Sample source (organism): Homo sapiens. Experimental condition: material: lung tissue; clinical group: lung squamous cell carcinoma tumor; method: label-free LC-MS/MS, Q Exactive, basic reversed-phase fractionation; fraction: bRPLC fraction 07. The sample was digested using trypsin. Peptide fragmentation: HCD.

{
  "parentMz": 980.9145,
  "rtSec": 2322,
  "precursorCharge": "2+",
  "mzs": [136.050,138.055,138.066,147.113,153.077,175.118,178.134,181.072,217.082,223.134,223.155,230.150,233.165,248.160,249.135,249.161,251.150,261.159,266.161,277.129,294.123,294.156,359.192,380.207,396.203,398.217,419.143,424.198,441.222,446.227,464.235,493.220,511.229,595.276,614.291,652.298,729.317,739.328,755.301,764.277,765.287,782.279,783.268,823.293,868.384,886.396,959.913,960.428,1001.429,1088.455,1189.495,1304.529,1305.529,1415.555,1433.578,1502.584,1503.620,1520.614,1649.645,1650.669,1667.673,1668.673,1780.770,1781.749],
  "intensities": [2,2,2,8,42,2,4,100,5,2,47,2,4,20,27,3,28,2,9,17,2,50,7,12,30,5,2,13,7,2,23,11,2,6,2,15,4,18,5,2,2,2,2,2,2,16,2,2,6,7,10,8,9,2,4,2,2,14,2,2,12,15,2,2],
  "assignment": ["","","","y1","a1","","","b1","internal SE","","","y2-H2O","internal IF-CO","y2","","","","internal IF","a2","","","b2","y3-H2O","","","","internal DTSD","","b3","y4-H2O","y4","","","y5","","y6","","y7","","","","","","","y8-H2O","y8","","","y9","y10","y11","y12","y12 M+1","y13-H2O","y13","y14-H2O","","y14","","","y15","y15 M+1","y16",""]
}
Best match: [Carbamyl]-HIFSEDTSDFSGMSETK (high, 99%)
Modified residues: carbamylation on the N-terminus
Formula: C82H121N21O33S
Precursor mass error: -0.6 ppm
Intensity explained: 64%
Protein match: Serpin B5 (SERPINB5, P36952)
Measured neutral mass: 1959.814 Da
Order not fixed by the main ion series: S14-E15